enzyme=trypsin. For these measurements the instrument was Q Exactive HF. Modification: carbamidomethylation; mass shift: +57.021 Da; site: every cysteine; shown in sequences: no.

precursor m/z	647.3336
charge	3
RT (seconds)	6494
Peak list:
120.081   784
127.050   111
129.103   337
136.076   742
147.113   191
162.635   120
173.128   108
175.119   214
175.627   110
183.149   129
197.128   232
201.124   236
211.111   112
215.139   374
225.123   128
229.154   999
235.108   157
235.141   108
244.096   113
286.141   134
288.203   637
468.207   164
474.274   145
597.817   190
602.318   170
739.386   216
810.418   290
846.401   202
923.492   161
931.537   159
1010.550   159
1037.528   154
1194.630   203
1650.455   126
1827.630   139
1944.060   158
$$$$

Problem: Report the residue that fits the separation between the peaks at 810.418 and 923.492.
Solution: The gap comes to 113.074. The residue that fits is leucine or isoleucine (L/I), residue mass 113.084.

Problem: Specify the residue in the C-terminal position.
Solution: R = arginine.

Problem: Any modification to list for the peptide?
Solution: The answer is no.

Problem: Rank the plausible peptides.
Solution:
  ELQDFLGDVIAHQADLR (confidence 99%)

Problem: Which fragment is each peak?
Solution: 175.119 (y1 +R) | 288.203 (y2 +L) | 474.274 (y4 +AD) | 602.318 (y5 +Q) | 739.386 (y6 +H) | 810.418 (y7 +A) | 923.492 (y8 +I) | 1194.630 (y11 +GDV) | 597.817 (y11++) | 225.123 (b2-H2O) | 468.207 (b4-H2O) | 215.139 (a2) | 286.141 (int. LGD) | 120.081 (imm. F)

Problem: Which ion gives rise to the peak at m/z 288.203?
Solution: For m/z 288.203, the assignment is y2: the last 2 residues (LR), charge 1+.

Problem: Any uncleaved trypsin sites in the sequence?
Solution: No, none.